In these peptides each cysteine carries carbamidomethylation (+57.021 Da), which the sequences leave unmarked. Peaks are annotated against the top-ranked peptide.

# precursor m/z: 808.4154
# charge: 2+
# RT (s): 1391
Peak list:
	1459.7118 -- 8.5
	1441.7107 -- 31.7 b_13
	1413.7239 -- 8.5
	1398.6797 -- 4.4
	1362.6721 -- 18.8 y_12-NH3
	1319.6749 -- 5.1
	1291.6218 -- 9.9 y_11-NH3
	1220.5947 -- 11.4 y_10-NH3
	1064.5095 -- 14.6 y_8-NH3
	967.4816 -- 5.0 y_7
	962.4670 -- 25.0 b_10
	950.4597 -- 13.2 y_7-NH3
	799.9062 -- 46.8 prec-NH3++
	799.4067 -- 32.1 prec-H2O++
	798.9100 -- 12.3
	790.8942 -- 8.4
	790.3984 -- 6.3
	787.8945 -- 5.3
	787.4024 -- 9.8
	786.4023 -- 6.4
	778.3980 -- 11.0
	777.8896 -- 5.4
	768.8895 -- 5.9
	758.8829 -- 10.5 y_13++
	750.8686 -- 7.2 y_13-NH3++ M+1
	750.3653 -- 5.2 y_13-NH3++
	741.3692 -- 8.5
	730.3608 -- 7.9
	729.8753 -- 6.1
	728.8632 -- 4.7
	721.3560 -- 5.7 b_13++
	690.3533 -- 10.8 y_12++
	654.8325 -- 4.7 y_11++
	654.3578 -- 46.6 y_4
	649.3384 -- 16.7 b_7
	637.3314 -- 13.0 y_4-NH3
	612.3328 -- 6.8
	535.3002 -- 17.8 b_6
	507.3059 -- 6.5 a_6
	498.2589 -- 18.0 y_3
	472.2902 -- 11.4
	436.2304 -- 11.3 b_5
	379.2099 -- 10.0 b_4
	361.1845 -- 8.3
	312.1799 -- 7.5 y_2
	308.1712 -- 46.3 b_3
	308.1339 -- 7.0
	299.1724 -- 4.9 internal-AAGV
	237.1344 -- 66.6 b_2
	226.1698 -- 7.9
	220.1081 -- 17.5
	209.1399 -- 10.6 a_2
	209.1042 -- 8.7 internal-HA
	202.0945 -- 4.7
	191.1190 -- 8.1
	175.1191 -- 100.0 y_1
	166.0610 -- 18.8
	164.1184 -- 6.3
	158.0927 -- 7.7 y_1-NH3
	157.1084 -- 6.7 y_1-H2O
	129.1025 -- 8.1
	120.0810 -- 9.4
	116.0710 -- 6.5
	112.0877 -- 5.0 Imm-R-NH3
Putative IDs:
* VHAAGVNPTDRWHR (near certain)
Mods: none | Elemental formula: C70H106N26O19 | Bonds covered: 11 of 13 | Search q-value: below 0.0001 | Precursor neutral mass: 1614.816 Da | Order not fixed by the main ion series: P8-D10

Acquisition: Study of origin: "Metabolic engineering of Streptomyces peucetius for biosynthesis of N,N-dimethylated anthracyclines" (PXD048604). Taxon: Streptomyces peucetius subsp. caesius. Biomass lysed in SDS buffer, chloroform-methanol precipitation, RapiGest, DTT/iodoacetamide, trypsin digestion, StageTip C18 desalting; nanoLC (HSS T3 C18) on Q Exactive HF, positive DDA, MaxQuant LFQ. Digestion of the proteins employed trypsin. Which instrument and fragmentation? Q Exactive HF and HCD.